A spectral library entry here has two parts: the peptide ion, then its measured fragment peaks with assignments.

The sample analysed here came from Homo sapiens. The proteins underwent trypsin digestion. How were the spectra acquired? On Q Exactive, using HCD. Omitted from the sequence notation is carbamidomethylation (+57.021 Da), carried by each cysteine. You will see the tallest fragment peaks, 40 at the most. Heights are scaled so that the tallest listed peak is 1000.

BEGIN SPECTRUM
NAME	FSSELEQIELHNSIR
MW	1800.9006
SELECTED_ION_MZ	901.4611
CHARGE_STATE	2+
peak	Peak m/z	I(rel)	label
1	110.071	246	Imm-H
2	120.081	943	Imm-F
3	129.103	451
4	136.075	379
5	147.076	372
6	159.091	236
7	175.118	291	y_1
8	199.071	138	internal-SE-H2O
9	207.112	150	a_2
10	216.134	303
11	217.081	256	internal-SE
12	227.102	154
13	235.107	262	b_2
14	242.150	247	internal-QI
15	243.133	141	internal-EL
16	246.143	287
17	270.144	249
18	304.128	149	b_3-H2O
19	343.144	267
20	361.154	382
21	388.254	316
22	401.220	363
23	433.174	245	b_4-H2O
24	451.183	153	b_4
25	460.223	332
26	489.281	565	y_4
27	514.303	140
28	626.341	691	y_5
29	641.796	280
30	677.307	140
31	739.420	421	y_6
32	868.469	1000	y_7
33	981.548	706	y_8
34	1013.561	508
35	1046.522	428
36	1109.608	766	y_9
37	1110.595	270
38	1238.647	808	y_10
39	1244.591	257
40	1351.732	353	y_11
END SPECTRUM
Match probability: 99%

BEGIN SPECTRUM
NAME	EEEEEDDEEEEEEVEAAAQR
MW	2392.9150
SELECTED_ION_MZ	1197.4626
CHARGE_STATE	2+
peak	Peak m/z	I(rel)	label
1	175.119	297	y_1
2	213.087	120
3	231.097	165	a_2
4	241.082	1000	b_2-H2O
5	245.077	209	internal-ED
6	259.092	800	b_2
7	303.177	285	y_2
8	352.114	171
9	356.108	116	internal-EED-H2O
10	370.125	562	b_3-H2O
11	374.120	124	internal-EED
12	374.214	690	y_3
13	388.134	383	b_3
14	412.256	115
15	445.251	703	y_4
16	471.137	165
17	481.157	147
18	489.147	137	internal-EEDD
19	499.168	254	b_4-H2O
20	516.288	787	y_5
21	517.178	154	b_4
22	600.177	173
23	618.183	183
24	645.330	938	y_6
25	646.221	109	b_5
26	744.397	516	y_7
27	747.230	113
28	858.266	162	b_7-H2O
29	873.445	421	y_8
30	876.281	137	b_7
31	987.303	122	b_8-H2O
32	1002.484	446	y_9
33	1131.527	496	y_10
34	1260.568	509	y_11
35	1371.595	110	y_12-H2O
36	1389.612	507	y_12
37	1518.647	199	y_13
38	1633.683	220	y_14
39	1748.708	238	y_15
40	1877.752	135	y_16
END SPECTRUM
Match probability: 99%

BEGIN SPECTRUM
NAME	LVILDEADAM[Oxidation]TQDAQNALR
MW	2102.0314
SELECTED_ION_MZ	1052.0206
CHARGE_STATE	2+
peak	Peak m/z	I(rel)	label
1	110.071	241
2	120.080	148
3	129.102	471
4	136.076	1000
5	147.112	132
6	159.091	131
7	175.118	432	y_1
8	185.164	347	a_2
9	187.107	319
10	213.159	954	b_2
11	221.129	109
12	226.539	113
13	227.102	127
14	244.128	104
15	249.160	759
16	277.155	377
17	278.112	124
18	283.176	148
19	326.244	421	b_3
20	333.177	105
21	341.145	298
22	414.161	143
23	430.159	108
24	473.281	131	y_4
25	539.328	295
26	672.383	309	y_6
27	702.396	436
28	703.395	502
29	779.424	128
30	787.403	141	y_7
31	839.399	113
32	1016.516	303	y_9
33	1163.555	268	y_10
34	1234.574	114	y_11
35	1285.640	219
36	1317.635	291
37	1325.611	121
38	1349.599	255	y_12
39	1382.630	125
40	1665.721	126
END SPECTRUM
Match probability: 99%